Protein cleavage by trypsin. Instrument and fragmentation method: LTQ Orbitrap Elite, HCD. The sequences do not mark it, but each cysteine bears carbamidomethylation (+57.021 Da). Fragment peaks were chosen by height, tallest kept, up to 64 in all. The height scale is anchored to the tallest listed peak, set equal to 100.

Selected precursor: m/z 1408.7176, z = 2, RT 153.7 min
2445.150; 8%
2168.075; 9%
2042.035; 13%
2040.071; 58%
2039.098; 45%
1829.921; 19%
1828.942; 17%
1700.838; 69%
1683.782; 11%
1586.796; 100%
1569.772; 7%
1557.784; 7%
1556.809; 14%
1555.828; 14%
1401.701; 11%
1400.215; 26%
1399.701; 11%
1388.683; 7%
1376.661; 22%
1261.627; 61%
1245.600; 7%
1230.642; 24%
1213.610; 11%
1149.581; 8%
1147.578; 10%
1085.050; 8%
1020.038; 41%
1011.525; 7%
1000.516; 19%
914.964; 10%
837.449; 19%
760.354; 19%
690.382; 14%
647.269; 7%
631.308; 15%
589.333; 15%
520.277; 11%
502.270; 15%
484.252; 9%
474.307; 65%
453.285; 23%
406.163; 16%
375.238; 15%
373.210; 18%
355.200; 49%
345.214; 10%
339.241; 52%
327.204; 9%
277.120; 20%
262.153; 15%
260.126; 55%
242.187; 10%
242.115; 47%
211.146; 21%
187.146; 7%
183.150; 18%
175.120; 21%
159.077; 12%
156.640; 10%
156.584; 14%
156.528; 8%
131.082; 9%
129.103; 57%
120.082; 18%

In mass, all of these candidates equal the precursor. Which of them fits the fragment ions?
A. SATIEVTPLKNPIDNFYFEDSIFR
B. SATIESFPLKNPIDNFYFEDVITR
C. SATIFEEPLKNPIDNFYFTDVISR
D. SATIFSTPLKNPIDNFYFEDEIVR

C (SATIFEEPLKNPIDNFYFTDVISR). How many b and y ions match? 4 for A, 4 for B, 22 for C and 5 for D.

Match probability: 0.99
Fragment assignments: 120.082 (F immonium), 131.082 (a2+), 159.077 (b2+), 175.120 (y1+), 183.150 (internal-PL-CO), 211.146 (internal-PL), 242.115 (b3-H2O+), 242.187 (internal-LK), 260.126 (b3+), 262.153 (y2+), 277.120 (internal-FE), 339.241 (internal-PLK), 345.214 (a4+), 355.200 (b4-H2O+), 373.210 (b4+), 375.238 (y3+), 406.163 (internal-FEE), 453.285 (internal-PLKN), 474.307 (y4+), 502.270 (b5-H2O+), 520.277 (b5+), 589.333 (y5+), 631.308 (b6-H2O+), 690.382 (y6+), 760.354 (b7-H2O+), 837.449 (y7+), 914.964 (y15++), 1000.516 (y8+), 1011.525 (y17-NH3++), 1020.038 (y17++), 1147.578 (y9+), 1213.610 (b11-NH3+), 1230.642 (b11+), 1261.627 (y10+), 1376.661 (y11+), 1399.701 (parent-H2O++), 1400.215 (parent-NH3++), 1555.828 (b14+), 1569.772 (y13-NH3+), 1586.796 (y13+), 1700.838 (y14+), 1828.942 (y15+)